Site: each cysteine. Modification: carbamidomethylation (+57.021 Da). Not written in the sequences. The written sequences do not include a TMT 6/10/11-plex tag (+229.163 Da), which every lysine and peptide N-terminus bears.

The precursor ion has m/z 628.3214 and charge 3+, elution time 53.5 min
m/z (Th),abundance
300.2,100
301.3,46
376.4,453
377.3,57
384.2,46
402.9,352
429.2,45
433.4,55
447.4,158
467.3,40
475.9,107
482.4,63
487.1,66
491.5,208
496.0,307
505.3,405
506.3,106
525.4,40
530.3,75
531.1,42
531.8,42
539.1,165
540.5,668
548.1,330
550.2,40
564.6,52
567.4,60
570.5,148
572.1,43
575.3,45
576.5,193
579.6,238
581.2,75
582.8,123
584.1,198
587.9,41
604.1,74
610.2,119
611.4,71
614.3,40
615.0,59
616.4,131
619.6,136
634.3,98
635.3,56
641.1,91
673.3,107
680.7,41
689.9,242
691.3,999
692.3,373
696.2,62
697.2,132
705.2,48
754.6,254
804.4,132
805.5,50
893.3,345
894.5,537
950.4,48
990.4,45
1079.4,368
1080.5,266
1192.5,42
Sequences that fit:
* AAGTS[Phospho]PVGEIGEEK, probability 0.90
* AAGT[Phospho]SPVGEIGEEK, probability 0.05
The peaks do not settle the modification site.
PTMs: phosphorylation on S5
Molecular formula: C72[13C]8H134N17[15N]2O30P
Matched intensity: 72%
Bonds covered: 10 of 13
Protein match: Protein SON (SON, P18583)
Position in protein: 1552-1565
Stretches of unproven order: A1-G3, P6-V7
What each peak is (top candidate): 691.3 is y4, 540.5 is b9(2+), 376.4 is y1, 505.3 is y2, 692.3 is y4 isotope, 1079.4 is b9, 402.9 is y5(2+), 893.3 is b7, 548.1 is b10-H3PO4(2+), 496.0 is y7(2+), 1080.5 is b9 isotope, 754.6 is b13(2+), 689.9 is b12(2+), 491.5 is b9-H3PO4(2+), 576.5 is b11-H3PO4(2+), 447.4 is b7(2+), 804.4 is y5, 697.2 is b5, 616.4 is b11-H2O(2+) or y3-H2O, 475.9 is b8(2+), 673.3 is y4-H2O, 506.3 is y2 isotope, 300.2 is b5-H3PO4(2+), 634.3 is y3, 641.1 is b12-H3PO4(2+), 530.3 is b4, 696.2 is b6-H3PO4, 377.3 is y1 isotope, 805.5 is y5 isotope, 950.4 is b8, 429.2 is b3, 990.4 is y7, 1192.5 is b10, 587.9 is b10-H2O(2+)

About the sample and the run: The sample was sourced from Homo sapiens. The sample: strain: HEK293T; material: cells; extract: phosphopeptide enrichment (Fe-NTA); fraction: 3. Cleaved with trypsin. The measurements used Orbitrap Fusion Lumos as the mass spectrometer and CID for fragmentation. Fragments were measured at unit resolution, so match them within 0.5 m/z.